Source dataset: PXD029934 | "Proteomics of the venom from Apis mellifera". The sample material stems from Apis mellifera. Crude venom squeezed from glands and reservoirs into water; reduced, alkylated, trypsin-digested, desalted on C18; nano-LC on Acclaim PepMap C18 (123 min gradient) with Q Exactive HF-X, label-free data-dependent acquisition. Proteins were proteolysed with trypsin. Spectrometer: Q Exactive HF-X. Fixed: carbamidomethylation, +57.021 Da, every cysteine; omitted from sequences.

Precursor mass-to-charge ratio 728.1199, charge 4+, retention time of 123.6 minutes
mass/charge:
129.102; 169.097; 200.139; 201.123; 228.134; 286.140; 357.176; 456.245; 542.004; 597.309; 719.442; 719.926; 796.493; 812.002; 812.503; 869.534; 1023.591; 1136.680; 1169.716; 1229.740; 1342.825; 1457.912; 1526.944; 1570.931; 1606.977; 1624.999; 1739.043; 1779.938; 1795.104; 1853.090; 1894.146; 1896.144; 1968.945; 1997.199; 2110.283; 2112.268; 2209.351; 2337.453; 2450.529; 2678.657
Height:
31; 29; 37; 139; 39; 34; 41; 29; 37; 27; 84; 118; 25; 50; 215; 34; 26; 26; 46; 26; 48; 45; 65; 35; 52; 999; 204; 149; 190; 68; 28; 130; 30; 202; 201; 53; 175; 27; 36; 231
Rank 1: N[+0.9840]GALVDETDLTPGTCEVISLLLVDHAR
Confidence in the match: 55%
Not ruled out: anything else - 45%
Assigned peaks: 357.176 (b4), 456.245 (b5), 597.309 (y5), 1023.591 (y9), 1136.680 (y10), 1779.938 (y16)